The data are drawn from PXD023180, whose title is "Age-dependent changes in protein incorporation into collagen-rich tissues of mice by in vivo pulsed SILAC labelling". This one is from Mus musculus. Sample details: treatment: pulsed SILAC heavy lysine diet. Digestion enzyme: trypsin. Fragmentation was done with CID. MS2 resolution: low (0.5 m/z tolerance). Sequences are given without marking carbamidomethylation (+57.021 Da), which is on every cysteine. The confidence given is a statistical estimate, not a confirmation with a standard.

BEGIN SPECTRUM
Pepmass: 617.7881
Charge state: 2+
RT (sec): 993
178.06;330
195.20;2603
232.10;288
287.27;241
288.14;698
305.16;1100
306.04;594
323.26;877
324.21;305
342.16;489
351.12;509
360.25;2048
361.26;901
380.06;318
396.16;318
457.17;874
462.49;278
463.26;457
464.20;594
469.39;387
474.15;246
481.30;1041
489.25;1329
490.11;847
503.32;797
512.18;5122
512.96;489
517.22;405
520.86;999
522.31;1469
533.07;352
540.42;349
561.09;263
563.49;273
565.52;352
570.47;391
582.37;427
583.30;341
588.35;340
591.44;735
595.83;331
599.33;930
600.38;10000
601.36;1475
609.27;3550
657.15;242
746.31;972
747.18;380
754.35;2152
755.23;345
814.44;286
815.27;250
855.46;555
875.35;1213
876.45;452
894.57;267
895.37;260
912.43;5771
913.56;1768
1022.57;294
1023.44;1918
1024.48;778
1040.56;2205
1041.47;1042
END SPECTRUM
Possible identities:
1. GHQGTHQEQGR | near certain, 99%
Calculated mass: 1233.5599 Da
Mass error: +1.4 ppm
Cleavages seen: 7 of 10
Protein: Truncated profilaggrin/filaggrin flaky tail mutant form (Flg, C1KG51)
Position in protein: 1749-1759
Protein's organism: Mus musculus
Order taken from the database: G1-H2, H6-Q7, G10-R11
Explained peaks: 195.20 [b2], 232.10 [y2], 305.16 [b3-H2O], 323.26 [b3], 342.16 [y3-H2O], 360.25 [y3], 380.06 [b4], 463.26 [b5-H2O], 464.20 [b5-NH3], 481.30 [b5], 489.25 [y4], 520.86 [y9²⁺], 599.33 [y5-H2O], 600.38 [b6-H2O or y5-NH3], 609.27 [prec-H2O²⁺], 746.31 [b7], 747.18 [b7 isotope], 754.35 [y6], 755.23 [y6 isotope], 855.46 [y7], 875.35 [b8], 876.45 [b8 isotope], 912.43 [y8], 913.56 [y8 isotope], 1022.57 [y9-H2O], 1023.44 [y9-NH3], 1024.48 [y9-NH3 isotope], 1040.56 [y9], 1041.47 [y9 isotope]